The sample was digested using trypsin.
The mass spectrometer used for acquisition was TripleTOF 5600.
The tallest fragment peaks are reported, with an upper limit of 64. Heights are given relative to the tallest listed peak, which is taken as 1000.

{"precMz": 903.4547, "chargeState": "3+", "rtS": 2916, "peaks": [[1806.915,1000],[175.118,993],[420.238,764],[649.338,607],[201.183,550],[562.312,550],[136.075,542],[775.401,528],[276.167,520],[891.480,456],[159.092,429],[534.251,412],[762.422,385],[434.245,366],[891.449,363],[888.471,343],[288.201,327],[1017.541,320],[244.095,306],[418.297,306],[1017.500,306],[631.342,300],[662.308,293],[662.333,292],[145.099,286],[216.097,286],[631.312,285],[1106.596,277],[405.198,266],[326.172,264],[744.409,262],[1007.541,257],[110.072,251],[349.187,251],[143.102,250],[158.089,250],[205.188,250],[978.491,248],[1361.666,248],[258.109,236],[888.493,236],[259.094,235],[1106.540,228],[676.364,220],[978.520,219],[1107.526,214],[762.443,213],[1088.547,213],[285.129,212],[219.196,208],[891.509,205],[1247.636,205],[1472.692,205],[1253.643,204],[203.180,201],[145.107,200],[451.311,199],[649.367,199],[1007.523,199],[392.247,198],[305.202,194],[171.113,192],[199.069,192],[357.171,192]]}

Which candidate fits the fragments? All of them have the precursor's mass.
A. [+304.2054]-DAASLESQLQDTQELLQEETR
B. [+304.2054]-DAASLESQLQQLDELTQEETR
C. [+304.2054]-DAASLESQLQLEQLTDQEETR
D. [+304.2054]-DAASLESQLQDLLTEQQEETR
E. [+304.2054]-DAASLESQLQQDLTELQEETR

[+304.2054]-DAASLESQLQDTQELLQEETR, option A.

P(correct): 0.99
Interpreted peaks:
158.089 y1-NH3
175.118 y1
276.167 y2
392.247 a1
420.238 b1
534.251 y4
562.312 b3
631.342 b4-H2O
649.338 b4
662.308 y5
744.409 b5-H2O
762.422 b5
775.401 y6
888.471 y7
891.480 b6
978.491 b7
1017.541 y8
1088.547 b8-H2O
1361.666 y11
1472.692 y12-NH3